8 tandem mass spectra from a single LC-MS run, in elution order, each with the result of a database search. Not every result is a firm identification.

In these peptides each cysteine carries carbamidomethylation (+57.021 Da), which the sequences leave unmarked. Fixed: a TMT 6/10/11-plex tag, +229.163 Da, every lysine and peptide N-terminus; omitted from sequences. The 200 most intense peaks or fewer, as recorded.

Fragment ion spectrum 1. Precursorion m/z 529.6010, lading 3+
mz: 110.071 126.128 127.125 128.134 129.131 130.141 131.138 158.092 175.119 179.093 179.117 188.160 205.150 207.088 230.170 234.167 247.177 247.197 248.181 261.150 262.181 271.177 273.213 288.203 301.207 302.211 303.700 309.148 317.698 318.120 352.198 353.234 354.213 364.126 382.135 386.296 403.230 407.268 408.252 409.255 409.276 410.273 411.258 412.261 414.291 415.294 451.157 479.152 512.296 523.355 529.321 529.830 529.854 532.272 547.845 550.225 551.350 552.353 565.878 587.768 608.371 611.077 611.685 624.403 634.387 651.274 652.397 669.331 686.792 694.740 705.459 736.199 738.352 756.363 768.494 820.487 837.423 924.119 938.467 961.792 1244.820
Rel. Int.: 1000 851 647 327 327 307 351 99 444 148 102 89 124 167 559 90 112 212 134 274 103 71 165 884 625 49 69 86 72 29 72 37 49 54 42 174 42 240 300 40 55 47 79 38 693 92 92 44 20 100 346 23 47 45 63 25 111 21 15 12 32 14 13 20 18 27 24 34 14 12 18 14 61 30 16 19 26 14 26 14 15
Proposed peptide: ALHT[Phospho]VSHEDIR [toss-up, 55%]; alternatively ALHTVS[Phospho]HEDIR [toss-up, 40%]
The fragments leave the site open.
Protein: Liprin-alpha-1 (PPFIA1, Q13136); Precursor neutral mass: 1585.781 Da
Annotation, taking the likeliest candidate:
110.071,imm H
288.203,y2
126.128,reporter ion
414.291,b2
127.125,reporter ion
301.207,b1
230.170,cleaved tag
175.119,y1
131.138,reporter ion
128.134,reporter ion
129.131,reporter ion
130.141,reporter ion
386.296,a2
273.213,a1
551.350,b3
523.355,a3
158.092,y1-17
415.294,b2 iso1
317.698,b4-98^2
271.177,y2-17
738.352,y6-18
364.126,int HED-18
302.211,b1 iso1
532.272,y4
403.230,y3
382.135,int HED
669.331,y5
756.363,y6
938.467,y8-98
837.423,y7-18
552.353,b3 iso1
820.487,b6-98
634.387,b4-98

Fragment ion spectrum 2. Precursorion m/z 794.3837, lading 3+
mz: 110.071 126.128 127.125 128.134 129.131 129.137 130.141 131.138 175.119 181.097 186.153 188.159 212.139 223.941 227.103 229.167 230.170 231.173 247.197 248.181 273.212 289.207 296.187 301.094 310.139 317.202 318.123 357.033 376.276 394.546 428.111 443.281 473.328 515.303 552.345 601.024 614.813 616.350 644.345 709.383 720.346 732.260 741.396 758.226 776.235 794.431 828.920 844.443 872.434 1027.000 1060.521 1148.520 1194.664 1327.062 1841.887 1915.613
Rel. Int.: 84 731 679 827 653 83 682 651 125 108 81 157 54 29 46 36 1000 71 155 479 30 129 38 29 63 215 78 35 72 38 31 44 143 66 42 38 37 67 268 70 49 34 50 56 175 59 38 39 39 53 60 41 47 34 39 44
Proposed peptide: SPTEPMPPRGSLT[Phospho]GVQTCR picked at isotope +1 [toss-up, 45%]; alternatively SPTEPMPPRGS[Phospho]LTGVQTCR picked at isotope +1 [toss-up, 40%]
The fragments leave the site open.
Protein: Endosialin (CD248, Q9HCU0); Precursor neutral mass: 2380.129 Da (M+1 peak)
Annotation, taking the likeliest candidate:
230.170,cleaved tag
128.134,reporter ion
126.128,reporter ion
130.141,reporter ion
127.125,reporter ion
129.131,reporter ion
131.138,reporter ion
644.345,b4
317.202,b1
289.207,a1
175.119,y1
129.137,reporter ion
318.123,y2-17
231.173,cleaved tag iso1
616.350,a4
515.303,b3
1060.521,y10-98
741.396,b5
720.346,y6
844.443,a6
872.434,b6

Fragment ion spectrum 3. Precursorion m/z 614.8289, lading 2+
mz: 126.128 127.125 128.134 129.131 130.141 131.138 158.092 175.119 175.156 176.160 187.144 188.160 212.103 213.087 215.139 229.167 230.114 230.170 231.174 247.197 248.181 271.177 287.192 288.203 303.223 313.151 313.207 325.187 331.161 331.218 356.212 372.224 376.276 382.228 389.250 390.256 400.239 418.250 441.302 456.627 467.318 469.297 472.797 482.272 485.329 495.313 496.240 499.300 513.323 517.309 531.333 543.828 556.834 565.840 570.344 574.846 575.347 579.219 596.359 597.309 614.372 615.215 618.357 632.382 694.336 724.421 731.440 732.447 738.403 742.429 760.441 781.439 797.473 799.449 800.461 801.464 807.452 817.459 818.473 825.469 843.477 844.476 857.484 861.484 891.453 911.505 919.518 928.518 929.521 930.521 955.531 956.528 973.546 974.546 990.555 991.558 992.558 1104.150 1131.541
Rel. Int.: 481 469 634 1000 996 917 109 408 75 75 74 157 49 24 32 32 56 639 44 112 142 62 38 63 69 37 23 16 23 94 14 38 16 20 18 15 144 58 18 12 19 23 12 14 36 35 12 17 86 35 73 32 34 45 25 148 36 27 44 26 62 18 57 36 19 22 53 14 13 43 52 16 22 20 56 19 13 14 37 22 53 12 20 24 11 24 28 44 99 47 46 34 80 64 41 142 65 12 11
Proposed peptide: TS[Phospho]ITQTIR [very likely, 90%]; alternatively T[Phospho]SITQTIR [long shot, 10%]
The fragments leave the site open.
Calculated monoisotopic mass: 1227.6427 Da; Error: +0.4 ppm; Intensity explained: 71%; Protein: Inactive rhomboid protein 1 (RHBDF1, Q96CC6); Precursor neutral mass: 1227.643 Da
Annotation, taking the likeliest candidate:
129.131,reporter ion
130.141,reporter ion
131.138,reporter ion
230.170,cleaved tag
128.134,reporter ion
126.128,reporter ion
127.125,reporter ion
175.119,y1
400.239,b2-98
158.092,y1-17
331.218,b1
513.323,b3-98
303.223,a1
288.203,y2
271.177,y2-17
618.357,y5
800.461,y7-98
731.440,y6
843.477,b6-98
565.840,precursor-98^2
231.174,cleaved tag iso1
742.429,b5-98
372.224,y3-17
313.151,int TQT-18
517.309,y4
331.161,int TQT
694.336,b4-18
801.464,y7-98 iso1
389.250,y3
499.300,y4-18
732.447,y6 iso1
844.476,b6-98 iso1

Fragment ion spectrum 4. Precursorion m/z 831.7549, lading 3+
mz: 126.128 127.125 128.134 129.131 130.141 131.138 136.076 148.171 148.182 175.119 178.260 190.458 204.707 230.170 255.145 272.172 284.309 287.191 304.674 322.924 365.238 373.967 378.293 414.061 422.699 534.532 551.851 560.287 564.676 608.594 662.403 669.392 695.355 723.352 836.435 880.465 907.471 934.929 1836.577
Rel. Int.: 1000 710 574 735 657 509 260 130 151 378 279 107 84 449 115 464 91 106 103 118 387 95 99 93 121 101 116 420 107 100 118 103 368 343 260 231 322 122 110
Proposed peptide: GSEGYLAATYPTVGQTS[Phospho]PRAR picked at isotope +2 [long shot, 35%]; alternatively GSEGYLAATYPTVGQT[Phospho]SPRAR picked at isotope +2 [long shot, 15%]; alternatively GSEGYLAAT[Phospho]YPTVGQTSPRAR picked at isotope +2 [long shot, 10%]; alternatively GSEGYLAATYPT[Phospho]VGQTSPRAR picked at isotope +2 [long shot, 10%]
The fragments leave the site open.
Precursor neutral mass: 2492.243 Da (M+2 peak)
Annotation, taking the likeliest candidate:
126.128,reporter ion
129.131,reporter ion
127.125,reporter ion
130.141,reporter ion
128.134,reporter ion
131.138,reporter ion
230.170,cleaved tag
560.287,b4
175.119,y1
695.355,a5
723.352,b5
907.471,b7
136.076,imm Y
836.435,b6
287.191,b1

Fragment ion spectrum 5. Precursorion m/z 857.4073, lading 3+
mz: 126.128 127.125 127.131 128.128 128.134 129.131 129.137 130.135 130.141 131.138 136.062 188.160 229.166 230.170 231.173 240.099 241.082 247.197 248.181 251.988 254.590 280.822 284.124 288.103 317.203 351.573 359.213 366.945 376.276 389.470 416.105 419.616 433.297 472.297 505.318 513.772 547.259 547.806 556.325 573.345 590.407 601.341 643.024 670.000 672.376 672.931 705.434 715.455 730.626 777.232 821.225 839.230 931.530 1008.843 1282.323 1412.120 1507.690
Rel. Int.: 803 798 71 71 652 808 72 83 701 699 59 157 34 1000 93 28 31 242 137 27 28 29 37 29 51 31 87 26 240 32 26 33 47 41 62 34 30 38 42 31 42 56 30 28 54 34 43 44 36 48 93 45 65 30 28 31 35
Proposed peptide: ELEAERS[Phospho]LM[Oxidation]SS[Phospho]PEDLTK picked at isotope +1 [likely, 70%]; alternatively ELEAERS[Phospho]LM[Oxidation]S[Phospho]SPEDLTK picked at isotope +1 [long shot, 15%]; alternatively ELEAERSLM[Oxidation]S[Phospho]S[Phospho]PEDLTK picked at isotope +1 [long shot, 10%]
The fragments leave the site open.
Protein: Microtubule-associated protein 1B (MAP1B, P46821); Precursor neutral mass: 2569.200 Da (M+1 peak)
Annotation, taking the likeliest candidate:
230.170,cleaved tag
129.131,reporter ion
126.128,reporter ion
127.125,reporter ion
130.141,reporter ion
131.138,reporter ion
128.134,reporter ion
376.276,y1
231.173,cleaved tag iso1
359.213,b1
130.135,reporter ion
129.137,reporter ion
127.131,reporter ion
128.128,reporter ion
931.530,y6
601.341,b3
672.376,b4
705.434,y4
590.407,y3
472.297,b2
513.772,b7-98^2
573.345,a3

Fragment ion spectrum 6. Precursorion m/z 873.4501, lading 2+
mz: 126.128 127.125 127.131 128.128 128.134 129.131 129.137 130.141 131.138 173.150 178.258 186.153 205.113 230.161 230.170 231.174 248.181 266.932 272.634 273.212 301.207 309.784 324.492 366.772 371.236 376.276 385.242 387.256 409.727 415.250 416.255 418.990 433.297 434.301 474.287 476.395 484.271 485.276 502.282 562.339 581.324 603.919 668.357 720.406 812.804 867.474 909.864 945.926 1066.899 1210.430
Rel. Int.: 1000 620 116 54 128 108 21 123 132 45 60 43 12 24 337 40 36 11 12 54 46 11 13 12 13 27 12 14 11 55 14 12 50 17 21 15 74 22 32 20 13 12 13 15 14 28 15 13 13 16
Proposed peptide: ANSPS[Phospho]LFGTEGK [toss-up, 60%]; alternatively ANS[Phospho]PSLFGTEGK [toss-up, 40%]
The fragments leave the site open.
Protein: SH3 domain-containing kinase-binding protein 1 (SH3KBP1, Q96B97); Precursor neutral mass: 1744.886 Da
Annotation, taking the likeliest candidate:
126.128,reporter ion
127.125,reporter ion
230.170,cleaved tag
131.138,reporter ion
128.134,reporter ion
130.141,reporter ion
127.131,reporter ion
129.131,reporter ion
484.271,b3-18
415.250,b2
273.212,a1
128.128,reporter ion
433.297,y2
301.207,b1
231.174,cleaved tag iso1
502.282,b3
867.474,y6
376.276,y1
485.276,b3-18 iso1
129.137,reporter ion
474.287,a3
562.339,y3
434.301,y2 iso1
720.406,y5
416.255,b2 iso1
387.256,a2
581.324,b4-18
668.357,b5-98

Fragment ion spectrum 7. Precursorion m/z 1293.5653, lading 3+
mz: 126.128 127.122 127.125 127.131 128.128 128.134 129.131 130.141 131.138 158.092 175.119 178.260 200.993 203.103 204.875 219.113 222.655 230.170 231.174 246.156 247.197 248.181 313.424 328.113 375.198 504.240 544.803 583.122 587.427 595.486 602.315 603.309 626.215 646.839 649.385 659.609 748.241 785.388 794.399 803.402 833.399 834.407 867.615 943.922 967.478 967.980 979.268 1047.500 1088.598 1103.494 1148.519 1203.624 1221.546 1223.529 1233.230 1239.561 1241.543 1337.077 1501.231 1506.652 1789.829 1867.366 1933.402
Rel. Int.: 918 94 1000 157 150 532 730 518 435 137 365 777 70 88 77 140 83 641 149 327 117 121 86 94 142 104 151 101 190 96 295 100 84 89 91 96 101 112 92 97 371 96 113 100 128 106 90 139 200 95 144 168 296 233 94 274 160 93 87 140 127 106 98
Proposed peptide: KQEEDDSLS[Phospho]DAGTY[Phospho]TIETEAQDTEVEEAR picked at isotope +1 [long shot, 15%]; alternatively KQEEDDS[Phospho]LSDAGTY[Phospho]TIETEAQDTEVEEAR picked at isotope +1 [long shot, 10%]; alternatively KQEEDDSLS[Phospho]DAGT[Phospho]YTIETEAQDTEVEEAR picked at isotope +1 [long shot, 10%]; alternatively KQEEDDSLS[Phospho]DAGTYT[Phospho]IETEAQDTEVEEAR picked at isotope +1 [long shot, 10%]
The fragments leave the site open.
Precursor neutral mass: 3877.674 Da (M+1 peak)
Annotation, taking the likeliest candidate:
127.125,reporter ion
126.128,reporter ion
129.131,reporter ion
230.170,cleaved tag
128.134,reporter ion
130.141,reporter ion
131.138,reporter ion
833.399,y7
175.119,y1
246.156,y2
602.315,b6^2
1088.598,b5
587.427,b1
1203.624,b6
127.131,reporter ion
544.803,b5^2
128.128,reporter ion
231.174,cleaved tag iso1
375.198,y3
1506.652,y13
158.092,y1-17
504.240,y4
603.309,y5
834.407,y7 iso1
127.122,reporter ion
794.399,b10-98^2

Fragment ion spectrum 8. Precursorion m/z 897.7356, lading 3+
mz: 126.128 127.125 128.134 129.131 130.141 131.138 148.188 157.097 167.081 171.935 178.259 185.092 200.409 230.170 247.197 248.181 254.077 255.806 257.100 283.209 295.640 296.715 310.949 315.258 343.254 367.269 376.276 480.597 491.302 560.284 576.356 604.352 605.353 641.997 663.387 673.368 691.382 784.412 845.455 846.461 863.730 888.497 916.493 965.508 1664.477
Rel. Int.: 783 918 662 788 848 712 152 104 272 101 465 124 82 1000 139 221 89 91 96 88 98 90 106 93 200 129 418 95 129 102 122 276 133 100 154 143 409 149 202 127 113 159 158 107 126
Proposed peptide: LSSSSPGATVS[Phospho]PSSS[Phospho]DAEYDK picked at isotope +1 [long shot, 15%]; alternatively LSSSSPGATVS[Phospho]PSS[Phospho]SDAEYDK picked at isotope +1 [long shot, 10%]; alternatively LSSSSPGAT[Phospho]VS[Phospho]PSSSDAEYDK picked at isotope +1 [long shot, 10%]; alternatively LSSSSPGATVS[Phospho]PSSSDAEY[Phospho]DK picked at isotope +1 [long shot, 10%]
The fragments leave the site open.
Precursor neutral mass: 2690.185 Da (M+1 peak)
Annotation, taking the likeliest candidate:
230.170,cleaved tag
127.125,reporter ion
130.141,reporter ion
129.131,reporter ion
126.128,reporter ion
131.138,reporter ion
128.134,reporter ion
376.276,y1
691.382,b5
604.352,b4
845.455,b7
343.254,b1
888.497,a8
916.493,b8
663.387,a5
673.368,b5-18
605.353,b4 iso1
491.302,y2
846.461,b7 iso1
576.356,a4
315.258,a1

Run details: Biological source: Homo sapiens. The study asks how the orphan receptor GPR146 shapes protein abundance and phosphorylation signalling in human SGBS preadipocytes. Control and GPR146 knockdown cells (three replicates each) were multiplexed with TMT6plex and analysed as total proteome input and as TiO2-enriched phosphopeptides, each fractionated by high-pH reversed phase. Sample details: strain: SGBS; material: preadipocyte cells; extract: TiO2-enriched phosphopeptides; multiplexed conditions: control and GPR146 knockdown, 3 replicates each. Peptides were generated by digestion with trypsin. Fragment spectra were generated by HCD and measured on Orbitrap Fusion Lumos.